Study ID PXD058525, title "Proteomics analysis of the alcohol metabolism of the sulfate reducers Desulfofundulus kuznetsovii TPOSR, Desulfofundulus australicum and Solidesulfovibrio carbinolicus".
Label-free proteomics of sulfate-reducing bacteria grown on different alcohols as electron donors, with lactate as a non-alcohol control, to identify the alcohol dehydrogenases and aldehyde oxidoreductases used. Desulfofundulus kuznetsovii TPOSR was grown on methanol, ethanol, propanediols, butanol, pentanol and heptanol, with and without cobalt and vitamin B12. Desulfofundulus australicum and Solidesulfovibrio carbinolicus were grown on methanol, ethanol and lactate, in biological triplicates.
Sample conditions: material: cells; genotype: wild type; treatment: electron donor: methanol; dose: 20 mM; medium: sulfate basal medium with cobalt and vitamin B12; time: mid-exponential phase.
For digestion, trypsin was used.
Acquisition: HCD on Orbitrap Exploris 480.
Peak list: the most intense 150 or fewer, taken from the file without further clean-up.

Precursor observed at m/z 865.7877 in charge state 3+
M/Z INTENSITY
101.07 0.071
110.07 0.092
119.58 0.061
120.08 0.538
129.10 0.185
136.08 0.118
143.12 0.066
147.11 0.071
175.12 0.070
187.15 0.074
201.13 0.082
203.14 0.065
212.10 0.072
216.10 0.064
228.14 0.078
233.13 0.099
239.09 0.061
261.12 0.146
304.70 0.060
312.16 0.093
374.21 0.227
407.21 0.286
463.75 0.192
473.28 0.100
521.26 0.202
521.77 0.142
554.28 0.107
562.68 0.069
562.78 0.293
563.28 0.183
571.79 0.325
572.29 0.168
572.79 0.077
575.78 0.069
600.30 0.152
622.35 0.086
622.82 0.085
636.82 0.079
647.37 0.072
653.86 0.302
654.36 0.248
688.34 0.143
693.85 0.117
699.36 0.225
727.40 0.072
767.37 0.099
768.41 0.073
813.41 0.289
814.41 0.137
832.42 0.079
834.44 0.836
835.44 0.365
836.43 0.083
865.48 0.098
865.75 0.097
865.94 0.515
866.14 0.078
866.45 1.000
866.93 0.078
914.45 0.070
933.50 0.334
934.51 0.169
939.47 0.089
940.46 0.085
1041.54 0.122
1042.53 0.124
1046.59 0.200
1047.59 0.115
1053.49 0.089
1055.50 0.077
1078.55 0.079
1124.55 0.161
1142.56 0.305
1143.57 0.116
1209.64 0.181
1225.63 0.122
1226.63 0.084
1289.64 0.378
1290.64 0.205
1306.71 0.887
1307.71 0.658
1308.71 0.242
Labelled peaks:
m/z 1306.71: y11
m/z 834.44: y7
m/z 1307.71: y11 M+1
m/z 120.08: immonium F
m/z 1289.64: b12
m/z 835.44: y7 M+1
m/z 933.50: y8
m/z 571.79: b11++
m/z 1142.56: b11
m/z 653.86: y11++
m/z 562.78: b11-H2O++
m/z 813.41: b8
m/z 407.21: b8++
m/z 654.36: y11++ M+1
m/z 1308.71: y11 M+2
m/z 374.21: int(PYL)
m/z 699.36: b7
m/z 1290.64: b12 M+1
m/z 521.26: b10++
m/z 1046.59: y9
m/z 463.75: b9++
m/z 129.10: y1-H2O
m/z 563.28: b11-H2O++ M+1
m/z 1209.64: y10
m/z 934.51: y8 M+1
m/z 572.29: b11++ M+1
m/z 1124.55: b11-H2O
m/z 600.30: b6
m/z 261.12: int(PY)
m/z 688.34: int(PDEAFK)
m/z 521.77: b10++ M+1
m/z 814.41: b8 M+1
m/z 1041.54: b10
m/z 136.08: immonium Y
m/z 693.85: b13++
m/z 1143.57: b11 M+1
m/z 1047.59: y9 M+1
m/z 473.28: int(PYLV)
m/z 233.13: int(PY-CO)
m/z 312.16: int(VPD)
m/z 622.35: y5
m/z 1078.55: b20-H2O++
m/z 228.14: int(NL)
m/z 572.79: b11++ M+2
m/z 727.40: y12++
m/z 147.11: y1
Candidate: M(ox)RPAGAVNLDTFPYLVPDEAFKK
Posterior probability: 99%
Modifications: oxidation on M1; Mass error: +8.1 ppm; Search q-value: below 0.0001